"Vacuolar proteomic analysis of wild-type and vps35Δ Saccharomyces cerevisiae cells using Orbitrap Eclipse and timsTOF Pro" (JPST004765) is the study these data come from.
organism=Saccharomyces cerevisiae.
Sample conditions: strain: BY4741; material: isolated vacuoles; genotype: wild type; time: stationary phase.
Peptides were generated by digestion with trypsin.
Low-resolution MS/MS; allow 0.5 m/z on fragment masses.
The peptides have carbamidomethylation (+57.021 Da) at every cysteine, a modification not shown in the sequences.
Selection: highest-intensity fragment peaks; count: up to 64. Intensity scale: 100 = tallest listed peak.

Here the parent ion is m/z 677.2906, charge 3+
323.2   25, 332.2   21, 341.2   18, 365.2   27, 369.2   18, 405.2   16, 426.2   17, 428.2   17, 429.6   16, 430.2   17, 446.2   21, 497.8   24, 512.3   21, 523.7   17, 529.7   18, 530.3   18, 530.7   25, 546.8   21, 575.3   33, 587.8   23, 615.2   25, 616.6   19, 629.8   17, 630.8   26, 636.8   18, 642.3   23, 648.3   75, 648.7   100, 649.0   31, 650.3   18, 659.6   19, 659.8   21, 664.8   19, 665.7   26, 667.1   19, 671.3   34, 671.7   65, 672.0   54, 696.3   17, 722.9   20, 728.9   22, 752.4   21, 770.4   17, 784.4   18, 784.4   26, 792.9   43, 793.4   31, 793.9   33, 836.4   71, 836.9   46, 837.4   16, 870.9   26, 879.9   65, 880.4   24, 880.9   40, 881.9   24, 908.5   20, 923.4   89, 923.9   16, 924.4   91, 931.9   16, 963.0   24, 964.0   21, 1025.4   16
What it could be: {"SPSSSQEAFDSHGNTEHGR": "near certain"}
Modified residues: none | Formula: C81H120N28O34 | Calculated monoisotopic mass: 2028.8522 Da | Share of listed intensity explained: 35% | Bond coverage: 10 of 18 | Source protein: Vacuolar zinc transporter ZRC1 (ZRC1, P20107) | Measured neutral mass: 2028.850 Da | Peptide ends: one end was not made by the enzyme | Order not fixed by the main ion series: E7-D10, S11-H12, N14-E16, H17-R19
Fragment ions:
323.2   25 "?", 332.2   21 "?", 341.2   18 "b_4-18", 365.2   27 "?", 369.2   18 "y_3", 405.2   16 "?", 426.2   17 "?", 428.2   17 "b_5-18", 429.6   16 "?", 430.2   17 "?", 446.2   21 "b_5", 497.8   24 "y_9^2+", 512.3   21 "?", 523.7   17 "?", 529.7   18 "?", 530.3   18 "?", 530.7   25 "?", 546.8   21 "?", 575.3   33 "?", 587.8   23 "?", 615.2   25 "?", 616.6   19 "?", 629.8   17 "?", 630.8   26 "b_12^2+", 636.8   18 "?", 642.3   23 "?", 648.3   75 "?", 648.7   100 "y_18^3+", 649.0   31 "?", 650.3   18 "?", 659.6   19 "b_13^2+", 659.8   21 "?", 664.8   19 "?", 665.7   26 "?", 667.1   19 "?", 671.3   34 "?", 671.7   65 "precursor-18^3+", 672.0   54 "?", 696.3   17 "y_6-17", 722.9   20 "?", 728.9   22 "y_13^2+", 752.4   21 "y_7-18", 770.4   17 "y_7", 784.4   18 "?", 784.4   26 "?", 792.9   43 "y_14^2+", 793.4   31 "?", 793.9   33 "?", 836.4   71 "y_15^2+", 836.9   46 "?", 837.4   16 "?", 870.9   26 "?", 879.9   65 "y_16^2+", 880.4   24 "?", 880.9   40 "?", 881.9   24 "?", 908.5   20 "?", 923.4   89 "y_17^2+", 923.9   16 "?", 924.4   91 "?", 931.9   16 "?", 963.0   24 "?", 964.0   21 "?", 1025.4   16 "?"